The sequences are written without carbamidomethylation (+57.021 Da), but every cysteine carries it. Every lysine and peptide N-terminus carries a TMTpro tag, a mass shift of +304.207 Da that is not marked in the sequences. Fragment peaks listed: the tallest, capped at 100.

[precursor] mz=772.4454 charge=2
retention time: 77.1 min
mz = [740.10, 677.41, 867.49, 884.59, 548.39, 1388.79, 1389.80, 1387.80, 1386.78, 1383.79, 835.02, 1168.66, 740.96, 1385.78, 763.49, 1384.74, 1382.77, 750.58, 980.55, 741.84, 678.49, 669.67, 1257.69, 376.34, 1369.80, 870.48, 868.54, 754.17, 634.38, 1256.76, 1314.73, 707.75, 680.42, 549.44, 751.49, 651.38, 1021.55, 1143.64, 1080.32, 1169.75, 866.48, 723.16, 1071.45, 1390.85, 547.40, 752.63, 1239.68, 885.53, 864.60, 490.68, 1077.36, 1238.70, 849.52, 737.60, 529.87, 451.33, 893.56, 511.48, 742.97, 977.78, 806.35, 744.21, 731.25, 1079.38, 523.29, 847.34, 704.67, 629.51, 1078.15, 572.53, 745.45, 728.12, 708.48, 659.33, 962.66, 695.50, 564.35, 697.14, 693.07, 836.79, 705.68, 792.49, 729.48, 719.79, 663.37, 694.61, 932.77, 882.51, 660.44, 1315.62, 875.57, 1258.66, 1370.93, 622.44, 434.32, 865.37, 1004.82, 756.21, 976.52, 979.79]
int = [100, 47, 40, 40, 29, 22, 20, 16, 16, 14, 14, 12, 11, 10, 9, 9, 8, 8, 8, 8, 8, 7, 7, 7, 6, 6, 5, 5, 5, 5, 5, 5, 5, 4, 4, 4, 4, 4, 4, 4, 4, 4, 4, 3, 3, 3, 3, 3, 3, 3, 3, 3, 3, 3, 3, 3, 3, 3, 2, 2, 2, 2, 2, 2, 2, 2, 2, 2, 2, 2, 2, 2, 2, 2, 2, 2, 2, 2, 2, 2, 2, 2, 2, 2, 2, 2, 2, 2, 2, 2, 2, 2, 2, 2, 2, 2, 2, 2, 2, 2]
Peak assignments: 564.35 y4 | 677.41 y5 +L | 893.56 y7 +TD | 1021.55 y8 +Q | 1168.66 y9 +F | 376.34 b1 +A | 523.29 b2 +F | 651.38 b3 +Q | 867.49 b5 +TD | 980.55 b6 +L | 1143.64 b7 +Y | 1256.76 b8 +L | 1369.80 b9 +L | 547.40 y4-NH3 | 634.38 b3-NH3 | 849.52 b5-H2O | 1238.70 b8-H2O | 1239.68 b8-NH3 | 763.49 precursor-H2O++ | 678.49 y5 isotope | 868.54 b5 isotope | 1169.75 y9 isotope | 1370.93 b9 isotope
Sequence: AFQTDLYLLR
Estimated probability: 99%
Runners-up: none close
Elemental formula: C66[13C]7H115N15[15N]2O19; Monoisotopic mass: 1542.8731 Da; Precursor mass error: +2.1 ppm; Matched intensity: 28%; Bonds covered: 8 of 9

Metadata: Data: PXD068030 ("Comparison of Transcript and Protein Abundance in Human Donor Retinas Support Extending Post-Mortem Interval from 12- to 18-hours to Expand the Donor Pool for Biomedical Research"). Source organism: Homo sapiens. Proteolysis was carried out with trypsin. Fragment spectra were generated by CID and measured on Orbitrap Eclipse. Fragments were measured at unit resolution, so match them within 0.5 m/z.